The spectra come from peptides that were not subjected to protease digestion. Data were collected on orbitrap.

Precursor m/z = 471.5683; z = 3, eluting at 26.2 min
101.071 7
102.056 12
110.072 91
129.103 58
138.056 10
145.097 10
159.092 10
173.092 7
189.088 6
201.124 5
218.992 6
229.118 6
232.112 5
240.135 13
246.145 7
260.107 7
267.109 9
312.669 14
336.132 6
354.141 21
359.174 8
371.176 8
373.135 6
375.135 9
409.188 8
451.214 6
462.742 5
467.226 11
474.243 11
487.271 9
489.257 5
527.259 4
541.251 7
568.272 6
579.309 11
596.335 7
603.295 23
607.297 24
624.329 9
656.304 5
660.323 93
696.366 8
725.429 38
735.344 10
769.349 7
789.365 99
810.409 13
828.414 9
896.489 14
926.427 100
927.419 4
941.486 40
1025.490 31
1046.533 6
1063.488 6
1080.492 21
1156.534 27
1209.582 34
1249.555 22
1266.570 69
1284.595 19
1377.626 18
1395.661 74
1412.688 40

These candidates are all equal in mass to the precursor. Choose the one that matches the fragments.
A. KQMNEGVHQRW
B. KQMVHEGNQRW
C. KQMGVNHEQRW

B; KQMVHEGNQRW. Count the b and y ions that match: 4 for A, 11 for B and 4 for C.

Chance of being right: 0.99
Peak labels: 489.257: y3; 603.295: y4; 660.323: y5; 789.365: y6; 926.427: y7; 1025.490: y8; 1156.534: y9; 1284.595: y10; 487.271: b4; 624.329: b5; 312.669: b5 2+; 1266.570: y10-H2O; 240.135: b2-NH3; 371.176: b3-NH3; 607.297: b5-NH3; 596.335: a5; 1412.688: parent; 232.112: QM-CO internal; 260.107: QM internal; 267.109: HE internal; 359.174: QMV internal; 101.071: immonium Q; 102.056: immonium E; 110.072: immonium H; 159.092: immonium W